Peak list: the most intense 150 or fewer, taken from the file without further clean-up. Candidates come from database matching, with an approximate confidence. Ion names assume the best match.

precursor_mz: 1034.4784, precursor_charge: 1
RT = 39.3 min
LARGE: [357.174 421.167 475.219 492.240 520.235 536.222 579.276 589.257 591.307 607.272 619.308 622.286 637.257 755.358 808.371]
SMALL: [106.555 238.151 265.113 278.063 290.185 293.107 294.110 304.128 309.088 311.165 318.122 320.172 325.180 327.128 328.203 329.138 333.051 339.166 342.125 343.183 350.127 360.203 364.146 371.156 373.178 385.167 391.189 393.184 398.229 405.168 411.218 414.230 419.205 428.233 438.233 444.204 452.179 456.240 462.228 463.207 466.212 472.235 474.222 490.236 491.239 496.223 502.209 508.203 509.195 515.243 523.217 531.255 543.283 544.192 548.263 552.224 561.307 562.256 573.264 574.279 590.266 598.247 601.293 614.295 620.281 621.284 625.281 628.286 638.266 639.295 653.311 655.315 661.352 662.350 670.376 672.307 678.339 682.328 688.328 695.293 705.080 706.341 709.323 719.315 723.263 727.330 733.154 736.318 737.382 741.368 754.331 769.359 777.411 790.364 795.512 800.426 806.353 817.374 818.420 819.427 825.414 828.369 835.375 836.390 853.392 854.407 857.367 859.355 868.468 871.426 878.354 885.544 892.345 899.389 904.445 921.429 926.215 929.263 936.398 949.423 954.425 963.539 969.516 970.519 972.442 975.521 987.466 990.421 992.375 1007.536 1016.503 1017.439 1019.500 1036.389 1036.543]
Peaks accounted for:
| m/z | ion |
|---|---|
| 329.138 | y2 +FY |
| 515.243 | y4 +VS |
| 614.295 | y5 +V |
| 871.426 | y8 +EAG |
| 293.107 | b2 +YE |
| 364.146 | b3 +A |
| 421.167 | b4 +G |
| 520.235 | b5 +V |
| 619.308 | b6 +V |
| 706.341 | b7 +S |
| 853.392 | b8 +F |
| 653.311 | y6-H2O |
| 502.209 | b5-H2O |
| 601.293 | b6-H2O |
| 688.328 | b7-H2O |
| 835.375 | b8-H2O |
| 265.113 | a2 |
| 492.240 | a5 |
| 591.307 | a6 |
| 678.339 | a7 |
| 825.414 | a8 |
| 1017.439 | p-NH3 |
| 357.174 | int EAGV |
| 294.110 | b2 isotope |
| 836.390 | b8-H2O isotope |
| 854.407 | b8 isotope |
Assignment: YEAGVVSFY 99%
PTMs: none
Elemental formula: C50H67N9O15
Backbone bonds with an ion: 8 of 8
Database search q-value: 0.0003
Source protein: E3 ubiquitin-protein ligase TRIM38 (TRIM38, O00635)
Organism: Homo sapiens
Residues whose order the peaks leave open: none

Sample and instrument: Organism: Homo sapiens. Conditions of this sample: material: pleural effusion cells; clinical group: epithelioid malignant pleural mesothelioma; extract: HLA class I peptides (W6/32 immunoprecipitation). Peptides analyzed as is, no protease digest. The mass spectrometer used for acquisition was Bruker Daltonics timsTOF series.